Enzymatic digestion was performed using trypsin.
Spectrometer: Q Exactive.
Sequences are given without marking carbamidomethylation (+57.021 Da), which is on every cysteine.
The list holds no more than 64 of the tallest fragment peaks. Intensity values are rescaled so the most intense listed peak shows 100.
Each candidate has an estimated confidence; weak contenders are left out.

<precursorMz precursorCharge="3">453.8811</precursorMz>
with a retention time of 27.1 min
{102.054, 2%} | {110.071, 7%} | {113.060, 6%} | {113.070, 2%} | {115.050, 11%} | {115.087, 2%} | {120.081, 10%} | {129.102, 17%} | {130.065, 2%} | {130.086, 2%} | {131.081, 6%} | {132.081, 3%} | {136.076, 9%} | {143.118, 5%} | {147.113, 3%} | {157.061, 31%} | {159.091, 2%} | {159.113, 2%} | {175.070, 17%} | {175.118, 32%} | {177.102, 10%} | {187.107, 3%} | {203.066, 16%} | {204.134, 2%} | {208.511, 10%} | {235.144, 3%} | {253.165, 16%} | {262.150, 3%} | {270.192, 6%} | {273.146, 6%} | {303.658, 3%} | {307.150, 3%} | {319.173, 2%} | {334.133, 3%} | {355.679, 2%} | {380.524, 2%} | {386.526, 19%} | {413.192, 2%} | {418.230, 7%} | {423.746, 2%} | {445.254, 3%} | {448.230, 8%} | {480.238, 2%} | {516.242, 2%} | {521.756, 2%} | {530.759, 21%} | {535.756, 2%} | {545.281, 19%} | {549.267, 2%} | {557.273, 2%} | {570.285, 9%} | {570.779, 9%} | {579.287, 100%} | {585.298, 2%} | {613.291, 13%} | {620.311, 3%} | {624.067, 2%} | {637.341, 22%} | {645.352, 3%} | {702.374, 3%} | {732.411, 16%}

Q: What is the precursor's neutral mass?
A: Using (m/z − 1.00728) × 3, the mass is 1358.621 Da.

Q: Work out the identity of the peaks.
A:
mz,ion
175.118,y(1) +R
262.150,y(2) +S
448.230,y(3) +W
545.281,y(4) +P
273.146,y(4)^2
480.238,y(7)^2 +REE
530.759,y(8)^2 +T
579.287,y(9)^2 +P
386.526,y(9)^3
203.066,b(2) +SD
521.756,y(8)-H2O^2
570.285,y(9)-H2O^2
570.779,y(9)-NH3^2
175.070,a(2)
516.242,internal-TREE
613.291,internal-PTREE
102.054,imm(E)
159.091,imm(W)

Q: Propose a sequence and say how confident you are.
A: {"SDPTREEPWSR": "99%"}